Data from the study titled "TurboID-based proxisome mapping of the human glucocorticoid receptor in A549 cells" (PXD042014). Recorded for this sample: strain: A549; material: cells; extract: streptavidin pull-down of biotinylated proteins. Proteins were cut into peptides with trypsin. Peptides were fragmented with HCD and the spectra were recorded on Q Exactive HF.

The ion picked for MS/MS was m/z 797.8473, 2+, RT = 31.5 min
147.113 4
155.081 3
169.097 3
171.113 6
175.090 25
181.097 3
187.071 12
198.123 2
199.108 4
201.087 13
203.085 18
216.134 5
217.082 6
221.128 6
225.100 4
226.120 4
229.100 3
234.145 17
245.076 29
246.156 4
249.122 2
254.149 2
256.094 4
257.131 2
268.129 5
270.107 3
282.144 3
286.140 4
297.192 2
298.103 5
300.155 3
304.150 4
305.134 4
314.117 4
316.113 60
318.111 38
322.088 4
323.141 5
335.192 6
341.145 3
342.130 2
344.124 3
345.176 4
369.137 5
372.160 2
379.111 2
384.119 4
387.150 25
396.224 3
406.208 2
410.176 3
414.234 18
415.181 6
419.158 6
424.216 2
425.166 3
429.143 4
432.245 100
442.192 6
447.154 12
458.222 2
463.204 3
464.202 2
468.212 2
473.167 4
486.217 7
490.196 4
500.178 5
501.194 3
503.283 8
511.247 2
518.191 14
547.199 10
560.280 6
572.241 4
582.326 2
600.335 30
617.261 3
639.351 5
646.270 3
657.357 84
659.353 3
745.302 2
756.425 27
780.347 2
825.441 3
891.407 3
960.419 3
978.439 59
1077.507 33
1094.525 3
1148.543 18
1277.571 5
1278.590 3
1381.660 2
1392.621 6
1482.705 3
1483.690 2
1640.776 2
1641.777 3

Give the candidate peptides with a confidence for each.
MADEAVC[+119.0041]VGPAPTSK (90%)

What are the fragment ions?
147.11 [y1], 234.15 [y2], 335.19 [y3], 432.25 [y4], 503.28 [y5], 600.34 [y6], 657.36 [y7], 756.43 [y8], 978.44 [y9], 1077.51 [y10], 1148.54 [y11], 1392.62 [y13], 203.09 [b2], 318.11 [b3], 447.15 [b4], 518.19 [b5], 617.26 [b6], 216.13 [y2-H2O], 414.23 [y4-H2O], 582.33 [y6-H2O], 639.35 [y7-H2O], 960.42 [y9-H2O], 429.14 [b4-H2O], 500.18 [b5-H2O], 175.09 [a2], 419.16 [a4], 490.20 [a5], 155.08 [internal-GP], 169.10 [internal-PA], 171.11 [internal-AV], 181.10 [internal-PT-H2O], 187.07 [internal-AD], 199.11 [internal-PT], 201.09 [internal-EA], 217.08 [internal-DE-CO], 226.12 [internal-GPA], 245.08 [internal-DE], 254.15 [internal-VGP], 268.13 [internal-PTS-H2O], 282.14 [internal-EAV-H2O], 286.14 [internal-PTS], 298.10 [internal-ADE-H2O], 300.16 [internal-EAV], 316.11 [internal-ADE], 322.09 [internal-VC[+119.0041]], 379.11 [internal-C[+119.0041]VG], 387.15 [internal-ADEA], 415.18 [internal-DEAV]

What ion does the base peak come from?
The m/z 432.245 peak is y4, meaning the last 4 residues (PTSK), charge 1+.

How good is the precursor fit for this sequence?
m/z (calc) = 797.8491; error = -2.3 ppm.

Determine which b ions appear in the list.
b2, b3, b4, b5 and b6.

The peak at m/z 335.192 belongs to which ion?
Ion y3 is the peak at m/z 335.192: the last 3 residues (TSK), charge 1+.